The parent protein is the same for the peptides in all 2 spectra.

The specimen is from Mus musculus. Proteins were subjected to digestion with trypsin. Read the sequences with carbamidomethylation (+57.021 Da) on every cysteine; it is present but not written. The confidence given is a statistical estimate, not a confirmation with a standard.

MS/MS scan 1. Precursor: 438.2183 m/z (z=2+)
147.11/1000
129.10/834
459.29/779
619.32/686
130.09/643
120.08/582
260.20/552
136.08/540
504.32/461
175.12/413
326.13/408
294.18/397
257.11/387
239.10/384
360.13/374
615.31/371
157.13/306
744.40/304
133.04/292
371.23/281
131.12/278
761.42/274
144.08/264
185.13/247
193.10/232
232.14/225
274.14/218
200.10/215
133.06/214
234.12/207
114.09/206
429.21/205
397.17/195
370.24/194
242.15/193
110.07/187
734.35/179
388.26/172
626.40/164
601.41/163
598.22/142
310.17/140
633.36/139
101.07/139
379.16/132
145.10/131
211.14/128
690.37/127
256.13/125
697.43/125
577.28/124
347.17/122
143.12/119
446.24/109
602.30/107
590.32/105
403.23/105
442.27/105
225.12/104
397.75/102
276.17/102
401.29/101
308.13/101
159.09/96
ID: (+27.99)-LDCAQLK
Estimated confidence: probable
Matched peaks: imm. Q at 101.07, a1 at 114.09, y1-H2O at 129.10, y1-NH3 at 130.09, imm. C(cam) at 133.04, y1 at 147.11, b2-H2O at 239.10, b2 at 257.11, y2 at 260.20, y5++ at 310.17, internal CAQ at 360.13, y3-H2O at 370.24, y3-NH3 at 371.23, y3 at 388.26, prec-H2O++ at 429.21, y4-NH3 at 442.27, y4 at 459.29, y5-NH3 at 602.30, y5 at 619.32, y6 at 734.35

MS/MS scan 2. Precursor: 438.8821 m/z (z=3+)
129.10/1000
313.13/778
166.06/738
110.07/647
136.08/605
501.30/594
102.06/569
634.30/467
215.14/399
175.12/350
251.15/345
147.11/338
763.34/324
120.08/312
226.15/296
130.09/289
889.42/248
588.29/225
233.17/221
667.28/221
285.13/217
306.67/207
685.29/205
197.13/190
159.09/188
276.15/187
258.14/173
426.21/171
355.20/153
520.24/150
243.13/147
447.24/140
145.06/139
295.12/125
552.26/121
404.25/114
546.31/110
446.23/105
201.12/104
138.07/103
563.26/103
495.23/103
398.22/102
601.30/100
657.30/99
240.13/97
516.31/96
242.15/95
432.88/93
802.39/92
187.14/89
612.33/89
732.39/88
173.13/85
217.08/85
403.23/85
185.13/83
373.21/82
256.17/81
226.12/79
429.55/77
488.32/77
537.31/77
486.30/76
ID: (+27.99)-HFISGDEPKEK
Estimated confidence: probable
Matched peaks: imm. E at 102.06, imm. H at 110.07, imm. F at 120.08, y1-H2O at 129.10, y1-NH3 at 130.09, a1 at 138.07, internal SG at 145.06, y1 at 147.11, b1 at 166.06, internal IS-CO at 173.13, internal IS at 201.12, internal PK at 226.15, y4-H2O++ at 242.15, y4++ at 251.15, y2-H2O at 258.14, y2 at 276.15, a2 at 285.13, b2-H2O at 295.12, y5-H2O++ at 306.67, b2 at 313.13, internal EPK at 355.20, a3 at 398.22, y3 at 404.25, b3 at 426.21, prec-H2O+++ at 432.88, b4-H2O at 495.23, y4 at 501.30, b5-H2O at 552.26, y5-H2O at 612.33, a6 at 657.30, b6-H2O at 667.28, b6 at 685.29, y7 at 802.39, y8 at 889.42

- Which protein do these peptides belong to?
  2',3'-cyclic-nucleotide 3'-phosphodiesterase (Cnp, P16330).

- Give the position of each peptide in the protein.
  LDCAQLK (155-161), HFISGDEPKEK (224-234).

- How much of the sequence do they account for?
  18 of 420 residues, which is 4%.